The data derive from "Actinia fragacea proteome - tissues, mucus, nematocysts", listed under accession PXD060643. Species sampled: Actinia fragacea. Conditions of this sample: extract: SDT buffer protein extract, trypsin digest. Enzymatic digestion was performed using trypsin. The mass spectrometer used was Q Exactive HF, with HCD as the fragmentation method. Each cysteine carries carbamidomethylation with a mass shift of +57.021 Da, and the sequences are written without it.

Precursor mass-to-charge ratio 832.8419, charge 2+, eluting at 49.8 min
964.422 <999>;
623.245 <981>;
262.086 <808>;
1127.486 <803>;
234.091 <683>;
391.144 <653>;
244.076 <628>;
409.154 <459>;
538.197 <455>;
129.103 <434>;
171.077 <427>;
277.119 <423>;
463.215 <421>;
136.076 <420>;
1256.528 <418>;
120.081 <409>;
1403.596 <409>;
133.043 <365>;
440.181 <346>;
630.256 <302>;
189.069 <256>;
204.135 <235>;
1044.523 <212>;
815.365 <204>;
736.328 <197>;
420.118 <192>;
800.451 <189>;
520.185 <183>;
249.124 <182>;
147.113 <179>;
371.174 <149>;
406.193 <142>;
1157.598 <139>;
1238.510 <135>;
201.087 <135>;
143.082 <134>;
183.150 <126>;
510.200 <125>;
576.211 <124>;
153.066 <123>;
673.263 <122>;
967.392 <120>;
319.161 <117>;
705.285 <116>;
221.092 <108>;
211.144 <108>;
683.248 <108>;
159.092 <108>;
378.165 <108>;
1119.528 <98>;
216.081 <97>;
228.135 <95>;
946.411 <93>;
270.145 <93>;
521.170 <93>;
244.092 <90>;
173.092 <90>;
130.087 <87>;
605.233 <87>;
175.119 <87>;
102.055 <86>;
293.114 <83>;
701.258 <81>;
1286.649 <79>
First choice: CTFEYMPICGSDGK (prob. 98%)
Monoisotopic mass: 1663.6681 Da
Precursor error: +0.7 ppm
Intensity explained: 82%
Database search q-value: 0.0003
From protein: Neurogenic locus notch homolog protein 1-like isoform X1 (LOC116305499, A0A6P8IW82)
Protein positions: 1241-1254
Termini: one end was not made by the enzyme
Labelled peaks: 102.055 -> imm. E, 120.081 -> imm. F, 129.103 -> y1-H2O+, 130.087 -> y1-NH3+, 133.043 -> a1+, 136.076 -> imm. Y, 147.113 -> y1+, 183.150 -> int(PI-CO), 204.135 -> y2+, 211.144 -> int(PI), 234.091 -> a2+, 244.076 -> b2-H2O+, 249.124 -> int(TF), 262.086 -> b2+, 277.119 -> int(FE), 293.114 -> int(EY), 319.161 -> y3+, 371.174 -> int(PIC), 378.165 -> int(TFE), 391.144 -> b3-H2O+, 406.193 -> y4+, 409.154 -> b3+, 420.118 -> int(CGSD), 440.181 -> int(FEY), 463.215 -> y5+, 510.200 -> a4+, 520.185 -> b4-H2O+, 538.197 -> b4+, 605.233 -> y6-H2O+, 623.245 -> y6+, 630.256 -> int(PICGSD), 673.263 -> a5+, 683.248 -> b5-H2O+, 701.258 -> b5+, 736.328 -> y7+, 815.365 -> y8-H2O+, 946.411 -> y9-H2O+, 964.422 -> y9+, 1127.486 -> y10+, 1238.510 -> y11-H2O+, 1256.528 -> y11+, 1403.596 -> y12+